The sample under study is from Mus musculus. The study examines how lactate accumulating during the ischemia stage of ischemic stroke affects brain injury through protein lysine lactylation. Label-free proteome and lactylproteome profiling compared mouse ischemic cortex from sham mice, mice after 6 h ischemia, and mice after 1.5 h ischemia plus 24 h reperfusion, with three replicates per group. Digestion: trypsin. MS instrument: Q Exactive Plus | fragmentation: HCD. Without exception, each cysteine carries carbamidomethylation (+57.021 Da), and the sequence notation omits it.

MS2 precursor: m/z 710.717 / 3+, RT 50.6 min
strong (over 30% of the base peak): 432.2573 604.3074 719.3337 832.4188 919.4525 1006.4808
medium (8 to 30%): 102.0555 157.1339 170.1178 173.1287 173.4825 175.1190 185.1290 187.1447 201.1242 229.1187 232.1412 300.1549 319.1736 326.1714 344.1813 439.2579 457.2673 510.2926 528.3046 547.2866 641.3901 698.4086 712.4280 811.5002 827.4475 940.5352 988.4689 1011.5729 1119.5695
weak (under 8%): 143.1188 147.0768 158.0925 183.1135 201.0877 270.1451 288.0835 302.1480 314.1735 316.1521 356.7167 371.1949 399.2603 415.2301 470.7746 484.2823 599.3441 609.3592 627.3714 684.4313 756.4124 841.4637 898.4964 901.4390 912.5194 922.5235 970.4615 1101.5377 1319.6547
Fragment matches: y1 at 175.1190, y2 at 232.1412, y3 at 319.1736, y4 at 432.2573, y5 at 547.2866, y6 at 604.3074, y7 at 719.3337, y8 at 832.4188, y9 at 919.4525, y10 at 1006.4808, y11 at 1119.5695, y13 at 1319.6547, b2 at 185.1290, b3 at 314.1735, b4 at 528.3046, b5 at 641.3901, b6 at 712.4280, b6²⁺ at 356.7167, b7 at 811.5002, b8 at 940.5352, b8²⁺ at 470.7746, b9 at 1011.5729, y1-NH3 at 158.0925, y3-NH3 at 302.1480, y4-NH3 at 415.2301, y9-H2O at 901.4390, y10-H2O at 988.4689, b4-H2O at 510.2926, b8-H2O at 922.5235, a2 at 157.1339, a6 at 684.4313, internal-LS-CO at 173.1287, internal-LS-H2O at 183.1135, internal-EA at 201.0877, internal-LS at 201.1242, internal-VE at 229.1187, internal-DGD at 288.0835, internal-AVE at 300.1549, internal-SLD at 316.1521, internal-EK[hydroxyisobutyryl]-H2O at 326.1714, internal-EK[hydroxyisobutyryl] at 344.1813, internal-AVEA at 371.1949, internal-K[hydroxyisobutyryl]LA at 399.2603, internal-IEK[hydroxyisobutyryl]-H2O at 439.2579, internal-IEK[hydroxyisobutyryl] at 457.2673, immonium E at 102.0555
Candidates:
* AIEK[hydroxyisobutyryl]LAVEALSSLDGDLSGR 0.90
Modifications: hydroxyisobutyrylation on K4 | Chemical formula: C91H156N24O34 | Intensity explained: 86% | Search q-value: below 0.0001 | From protein: Creatine kinase B-type (Ckb, Q04447) | Residues: 153-172